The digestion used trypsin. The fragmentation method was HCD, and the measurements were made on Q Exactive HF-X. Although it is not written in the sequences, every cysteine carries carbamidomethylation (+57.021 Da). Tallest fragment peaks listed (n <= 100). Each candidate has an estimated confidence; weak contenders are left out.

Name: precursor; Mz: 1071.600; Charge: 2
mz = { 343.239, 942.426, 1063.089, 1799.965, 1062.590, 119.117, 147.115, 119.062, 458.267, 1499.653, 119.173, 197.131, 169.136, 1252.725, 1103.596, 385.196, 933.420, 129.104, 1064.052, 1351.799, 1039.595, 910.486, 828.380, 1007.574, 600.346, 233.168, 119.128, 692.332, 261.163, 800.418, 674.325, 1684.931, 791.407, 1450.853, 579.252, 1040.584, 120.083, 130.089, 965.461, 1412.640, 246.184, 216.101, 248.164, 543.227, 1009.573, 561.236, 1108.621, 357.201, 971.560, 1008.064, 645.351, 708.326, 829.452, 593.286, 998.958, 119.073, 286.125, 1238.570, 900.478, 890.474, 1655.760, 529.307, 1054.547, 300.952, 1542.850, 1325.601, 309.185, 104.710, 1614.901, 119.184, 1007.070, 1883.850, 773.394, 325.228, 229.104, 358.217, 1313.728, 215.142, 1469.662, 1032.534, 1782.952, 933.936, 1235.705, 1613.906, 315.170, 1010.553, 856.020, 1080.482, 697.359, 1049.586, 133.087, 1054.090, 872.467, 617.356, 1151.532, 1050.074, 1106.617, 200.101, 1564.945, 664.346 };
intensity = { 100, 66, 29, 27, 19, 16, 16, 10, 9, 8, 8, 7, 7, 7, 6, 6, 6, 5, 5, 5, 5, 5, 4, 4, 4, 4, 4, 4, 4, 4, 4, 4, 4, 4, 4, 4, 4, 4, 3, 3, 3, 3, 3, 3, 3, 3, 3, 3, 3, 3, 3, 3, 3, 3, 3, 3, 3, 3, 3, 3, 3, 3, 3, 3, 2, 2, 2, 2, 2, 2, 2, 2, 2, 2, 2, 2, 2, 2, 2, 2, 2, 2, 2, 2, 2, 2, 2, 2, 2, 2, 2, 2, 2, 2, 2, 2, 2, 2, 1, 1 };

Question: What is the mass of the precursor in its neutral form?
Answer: Result 2141.185 Da; calc: (m/z − 1.00728) × 2.

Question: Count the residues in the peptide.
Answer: Its length is 21 residues.

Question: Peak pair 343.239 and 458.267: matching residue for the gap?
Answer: Peak-to-peak difference 115.028; matches aspartate (D), residue mass 115.027.

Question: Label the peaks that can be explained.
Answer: 343.239 y3, 1063.089 precursor-NH3++, 1799.965 b18, 1062.590 precursor-H2O++, 147.115 y1, 458.267 y4, 197.131 int PV, 169.136 int PV-CO, 1252.725 y12, 1103.596 b11, 129.104 y1-H2O, 1351.799 y13, 1039.595 y10, 1007.574 y20++ iso1, 600.346 y6, 233.168 int FI-CO, 692.332 b7, 261.163 int FI, 674.325 b7-H2O, 1684.931 b17, 791.407 b8, 1450.853 y14, 579.252 b6, 120.083 imm F, 130.089 y1-NH3, 246.184 y2, 216.101 int AGS, 561.236 b6-H2O, 971.560 y19++, 829.452 y8, 900.478 b18++, 890.474 b9, 529.307 y5, 1542.850 b15, 1614.901 b16 iso1, 1007.070 y20++, 773.394 b8-H2O, 325.228 y3-H2O, 1313.728 b13, 215.142 int IT, 1782.952 b18-NH3, 1235.705 y12-NH3, 1613.906 b16, 856.020 y16++, 872.467 b9-H2O

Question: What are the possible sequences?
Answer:
1) EAGSSFIVVGRPITQAADPVK, confident